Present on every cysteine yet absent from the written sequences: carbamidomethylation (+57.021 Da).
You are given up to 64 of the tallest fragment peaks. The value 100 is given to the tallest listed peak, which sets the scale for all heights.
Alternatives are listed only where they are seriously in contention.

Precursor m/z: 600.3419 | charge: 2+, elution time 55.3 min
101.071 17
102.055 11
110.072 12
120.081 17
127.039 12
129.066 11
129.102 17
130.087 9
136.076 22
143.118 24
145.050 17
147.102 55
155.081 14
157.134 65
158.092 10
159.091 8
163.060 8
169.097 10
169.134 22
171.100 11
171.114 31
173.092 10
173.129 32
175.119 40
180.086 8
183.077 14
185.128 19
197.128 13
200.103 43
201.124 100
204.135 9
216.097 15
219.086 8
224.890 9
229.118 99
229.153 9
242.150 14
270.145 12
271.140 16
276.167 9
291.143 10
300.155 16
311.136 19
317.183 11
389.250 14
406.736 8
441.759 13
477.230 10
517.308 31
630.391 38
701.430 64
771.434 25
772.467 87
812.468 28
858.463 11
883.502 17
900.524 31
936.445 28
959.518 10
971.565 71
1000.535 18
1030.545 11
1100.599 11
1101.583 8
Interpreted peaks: {"201.124": "a2", "229.118": "b2", "772.467": "y7", "971.565": "y9", "157.134": "internal-AL-CO", "701.430": "y6", "200.103": "internal-AQ", "175.119": "y1", "630.391": "y5", "900.524": "y8", "517.308": "y4", "185.128": "internal-AL", "883.502": "y8-NH3", "101.071": "imm. Q", "300.155": "b3", "271.140": "internal-AQA", "389.250": "y3", "242.150": "internal-LQ", "441.759": "y8-H2O++", "1100.599": "y10", "102.055": "imm. E", "158.092": "y1-NH3"}
Best match: VEAQAALQTIR (confidence 99%)
Calculated monoisotopic mass: 1198.6670 Da | Error: +1.9 ppm | Intensity explained: 56% | Backbone bonds with an ion: 9 of 10 | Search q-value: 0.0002 | Protein: Uncharacterized protein (CHLRE_01g034500v5, A0A2K3E742) | Protein's organism: Chlamydomonas reinhardtii

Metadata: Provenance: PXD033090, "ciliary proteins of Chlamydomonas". Organism: Chlamydomonas reinhardtii. Sample details: strain: 21gr (CC-1690, mt+); genotype: wild type; material: cilia. Proteins were proteolysed with trypsin. Note that the data were acquired on Q Exactive HF with HCD fragmentation.